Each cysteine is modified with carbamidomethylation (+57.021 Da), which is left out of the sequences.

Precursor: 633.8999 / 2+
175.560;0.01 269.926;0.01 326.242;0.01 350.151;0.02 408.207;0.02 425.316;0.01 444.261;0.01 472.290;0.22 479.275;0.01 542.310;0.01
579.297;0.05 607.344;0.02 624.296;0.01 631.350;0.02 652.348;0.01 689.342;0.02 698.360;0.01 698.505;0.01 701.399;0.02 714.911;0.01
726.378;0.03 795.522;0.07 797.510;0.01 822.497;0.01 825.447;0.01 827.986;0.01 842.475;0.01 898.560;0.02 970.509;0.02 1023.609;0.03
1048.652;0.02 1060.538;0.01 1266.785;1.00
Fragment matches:
* 472.290 = y4
* 842.475 = y7 +VRD
* 326.242 = b3 +LIV
* 425.316 = b4 +V
* 795.522 = b7 +VRD
* 726.378 = y6-NH3
* 825.447 = y7-NH3
* 1023.609 = y9-NH3
First choice: LIVVVRDPVTR 90%
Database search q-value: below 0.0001; Precursor neutral mass: 1265.785 Da

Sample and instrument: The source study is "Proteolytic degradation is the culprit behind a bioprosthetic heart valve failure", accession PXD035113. The sample was prepared from Homo sapiens. The proteins underwent trypsin digestion. Spectra were acquired on maXis.